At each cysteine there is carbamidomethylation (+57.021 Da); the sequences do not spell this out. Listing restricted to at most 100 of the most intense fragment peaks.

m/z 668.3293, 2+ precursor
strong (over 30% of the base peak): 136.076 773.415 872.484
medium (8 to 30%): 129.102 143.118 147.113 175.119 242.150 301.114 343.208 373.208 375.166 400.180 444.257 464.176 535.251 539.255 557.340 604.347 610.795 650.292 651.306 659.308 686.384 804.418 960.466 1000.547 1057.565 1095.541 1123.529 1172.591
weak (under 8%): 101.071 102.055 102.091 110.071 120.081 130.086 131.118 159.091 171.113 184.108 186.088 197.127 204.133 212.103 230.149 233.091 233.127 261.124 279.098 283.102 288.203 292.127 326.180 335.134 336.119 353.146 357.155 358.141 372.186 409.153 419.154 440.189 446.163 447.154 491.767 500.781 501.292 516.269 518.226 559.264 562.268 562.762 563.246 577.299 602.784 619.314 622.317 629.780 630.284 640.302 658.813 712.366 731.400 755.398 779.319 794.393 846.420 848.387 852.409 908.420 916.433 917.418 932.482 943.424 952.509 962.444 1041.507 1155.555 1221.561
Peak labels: 175.119 -> y1; 343.208 -> y3; 444.257 -> y4; 557.340 -> y5; 686.384 -> y6; 773.415 -> y7; 872.484 -> y8; 1000.547 -> y9; 1057.565 -> y10; 1172.591 -> y11; 279.098 -> b2; 336.119 -> b3; 464.176 -> b4; 563.246 -> b5; 779.319 -> b7; 326.180 -> y3-NH3; 755.398 -> y7-H2O; 491.767 -> y9-H2O²⁺; 1155.555 -> y11-NH3; 446.163 -> b4-H2O; 447.154 -> b4-NH3; 535.251 -> a5; 186.088 -> GQ internal; 301.114 -> N[+0.9840]GQ internal; 372.186 -> GQVS internal; 400.180 -> N[+0.9840]GQV internal; 101.071 -> imm. Q; 102.055 -> imm. E; 136.076 -> imm. Y
Sequence: YN[+0.9840]GQVSEITPAR (high)
Molecular formula: C57H90N16O21
Precursor error: -1.9 ppm
Share of listed intensity explained: 48%
Bond coverage: 10 of 11
Protein match: D-alanine--D-alanine ligase (ddl, A0AB37M5Z0)
Location: 235-246
Precursor neutral mass: 1334.644 Da

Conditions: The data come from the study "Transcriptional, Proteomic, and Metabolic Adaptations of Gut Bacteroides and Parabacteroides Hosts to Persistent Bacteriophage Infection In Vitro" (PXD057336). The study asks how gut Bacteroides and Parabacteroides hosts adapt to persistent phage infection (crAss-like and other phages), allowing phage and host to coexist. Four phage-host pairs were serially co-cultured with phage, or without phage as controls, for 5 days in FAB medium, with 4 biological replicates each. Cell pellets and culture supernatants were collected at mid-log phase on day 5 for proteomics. Digestion protease: trypsin. Recorded with HCD fragmentation (instrument: Orbitrap Exploris 480).